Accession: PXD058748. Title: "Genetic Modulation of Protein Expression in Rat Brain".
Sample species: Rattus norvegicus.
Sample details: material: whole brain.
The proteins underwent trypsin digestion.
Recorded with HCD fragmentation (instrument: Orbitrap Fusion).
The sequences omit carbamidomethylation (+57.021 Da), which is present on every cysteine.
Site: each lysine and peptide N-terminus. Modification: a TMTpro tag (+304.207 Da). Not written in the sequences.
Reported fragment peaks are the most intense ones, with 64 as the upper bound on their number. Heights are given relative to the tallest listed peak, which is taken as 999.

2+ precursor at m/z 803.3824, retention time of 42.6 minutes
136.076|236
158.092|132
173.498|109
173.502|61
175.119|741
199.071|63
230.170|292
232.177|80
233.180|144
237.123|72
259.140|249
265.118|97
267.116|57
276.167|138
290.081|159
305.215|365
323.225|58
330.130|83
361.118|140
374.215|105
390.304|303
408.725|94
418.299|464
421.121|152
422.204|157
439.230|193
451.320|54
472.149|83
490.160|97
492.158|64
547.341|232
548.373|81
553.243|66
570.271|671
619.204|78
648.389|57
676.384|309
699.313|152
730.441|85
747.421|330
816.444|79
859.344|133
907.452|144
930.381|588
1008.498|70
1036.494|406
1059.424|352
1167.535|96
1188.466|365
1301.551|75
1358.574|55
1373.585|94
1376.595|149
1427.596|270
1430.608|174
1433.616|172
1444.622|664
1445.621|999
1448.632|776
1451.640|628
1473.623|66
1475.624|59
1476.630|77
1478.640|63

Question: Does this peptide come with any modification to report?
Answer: None.

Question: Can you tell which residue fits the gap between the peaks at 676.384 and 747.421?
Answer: A residue mass of 71.037, that of alanine (A), matches the observed gap of 71.037.

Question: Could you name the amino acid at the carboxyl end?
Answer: Arginine, i.e. R.

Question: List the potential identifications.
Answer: {"IEEACEMYTR": "99%"}

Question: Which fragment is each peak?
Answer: 175.12 (y1), 276.17 (y2), 439.23 (y3), 570.27 (y4), 699.31 (y5), 859.34 (y6), 930.38 (y7), 1059.42 (y8), 1188.47 (y9), 418.30 (b1), 547.34 (b2), 676.38 (b3), 747.42 (b4), 907.45 (b5), 1036.49 (b6), 1167.54 (b7), 158.09 (y1-17), 259.14 (y2-17), 422.20 (y3-17), 553.24 (y4-17), 390.30 (a1), 648.39 (a3), 1008.50 (a6), 237.12 (int. YT-28), 265.12 (int. YT), 290.08 (int. CE), 330.13 (int. EEA), 361.12 (int. EAC), 421.12 (int. CEM), 490.16 (int. EEAC), 492.16 (int. ACEM), 136.08 (Y immonium), 305.22 (tag ion)